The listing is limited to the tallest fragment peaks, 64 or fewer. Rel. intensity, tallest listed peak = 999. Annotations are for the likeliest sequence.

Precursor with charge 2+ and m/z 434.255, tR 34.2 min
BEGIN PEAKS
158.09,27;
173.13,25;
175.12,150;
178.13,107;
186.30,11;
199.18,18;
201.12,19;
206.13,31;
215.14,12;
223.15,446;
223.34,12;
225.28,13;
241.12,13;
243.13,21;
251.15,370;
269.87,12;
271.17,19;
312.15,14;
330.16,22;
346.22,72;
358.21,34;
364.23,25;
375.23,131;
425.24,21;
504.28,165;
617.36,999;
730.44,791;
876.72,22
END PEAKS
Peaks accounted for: 175.12: y1 +R, 375.23: y3 +TV, 504.28: y4 +E, 617.36: y5 +I, 730.44: y6 +L, 251.15: b2 +HL, 364.23: b3 +I, 158.09: y1-17, 358.21: y3-17, 346.22: b3-18, 223.15: a2, 425.24: p-18(2+), 173.13: int(TV-28), 201.12: int(TV), 215.14: int(IE-28), 243.13: int(IE), 312.15: int(ETV-18), 330.16: int(ETV)
Putative peptide: HLIETVR
Estimated confidence: 99%
Modified residues: none; Calculated mass: 866.4974 Da; Share of listed intensity explained: 93%; Backbone bonds with an ion: 5 of 6; Source protein: Uncharacterized protein (AN1_LOCUS3191, A0A654EFR7); Organism: Arabidopsis thaliana

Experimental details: Organism: Arabidopsis thaliana. The proteins underwent trypsin digestion.